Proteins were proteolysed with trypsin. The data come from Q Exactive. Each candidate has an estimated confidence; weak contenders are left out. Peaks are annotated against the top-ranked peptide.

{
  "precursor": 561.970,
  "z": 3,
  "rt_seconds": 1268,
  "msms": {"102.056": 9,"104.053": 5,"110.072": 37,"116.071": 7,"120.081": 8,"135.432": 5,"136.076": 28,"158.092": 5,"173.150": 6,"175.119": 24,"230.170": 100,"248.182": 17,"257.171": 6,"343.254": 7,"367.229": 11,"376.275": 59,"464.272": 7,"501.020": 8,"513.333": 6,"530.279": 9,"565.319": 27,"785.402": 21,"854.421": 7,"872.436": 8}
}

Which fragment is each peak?
- 102.056: Imm-E
- 110.072: Imm-H
- 120.081: Imm-F
- 136.076: Imm-Y
- 230.170: tag ion
- 257.171: y(2)++
- 376.275: y(1)
- 464.272: b(2)
- 513.333: y(2)
- 565.319: b(3)
- 785.402: b(5)
- 854.421: b(6)-H2O
- 872.436: b(6)

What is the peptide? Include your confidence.
- [TMT6plex]-SFTYGSVEAHK[TMT6plex] | 0.99